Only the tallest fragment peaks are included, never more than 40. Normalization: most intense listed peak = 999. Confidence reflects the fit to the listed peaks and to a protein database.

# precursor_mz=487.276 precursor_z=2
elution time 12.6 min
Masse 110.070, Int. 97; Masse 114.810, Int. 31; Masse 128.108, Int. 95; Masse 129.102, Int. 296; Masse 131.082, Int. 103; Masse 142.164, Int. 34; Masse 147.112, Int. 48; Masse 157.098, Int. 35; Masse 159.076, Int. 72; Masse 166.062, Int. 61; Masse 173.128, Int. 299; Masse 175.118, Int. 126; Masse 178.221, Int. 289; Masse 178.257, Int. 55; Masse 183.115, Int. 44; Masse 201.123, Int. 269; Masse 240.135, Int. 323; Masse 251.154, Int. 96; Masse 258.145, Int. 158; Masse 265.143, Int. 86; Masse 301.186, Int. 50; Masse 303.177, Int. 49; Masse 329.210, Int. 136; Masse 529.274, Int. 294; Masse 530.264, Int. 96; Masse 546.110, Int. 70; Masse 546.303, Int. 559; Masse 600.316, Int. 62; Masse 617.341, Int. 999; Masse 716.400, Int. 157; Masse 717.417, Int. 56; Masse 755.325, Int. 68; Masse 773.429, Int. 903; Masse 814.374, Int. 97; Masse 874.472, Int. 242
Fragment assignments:
  129.102 GV-CO internal
  131.082 TG-CO internal
  157.098 GV internal
  159.076 TG internal
  173.128 a2
  175.118 y1
  183.115 b2-H2O
  201.123 b2
  240.135 b3-H2O
  258.145 b3
  265.143 y5-NH3++
  529.274 y5-NH3
  546.303 y5
  600.316 y6-NH3
  617.341 y6
  716.400 y7
  773.429 y8
  874.472 y9
Likeliest peptide: VTGVAGSLNR - firm, 99%
Formula: C40H72N14O14
Share of listed intensity explained: 78%
Measured neutral mass: 972.537 Da
Residues the ladder does not order: G6-N9

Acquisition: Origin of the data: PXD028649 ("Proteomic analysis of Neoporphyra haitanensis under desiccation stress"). The origin of the sample is Pyropia haitanensis. The study asks how the intertidal red alga Neoporphyra haitanensis responds at the protein level to desiccation and rehydration cycling. Thalli were air-dried to set relative water contents and then rehydrated. These runs compare fully hydrated thalli with thalli dried to 5% relative water content, using label-free proteomics. The sample: material: thalli; treatment: desiccation to 5% relative water content. The protease here was trypsin. The fragmentation method was HCD, and the measurements were made on Orbitrap Fusion Lumos.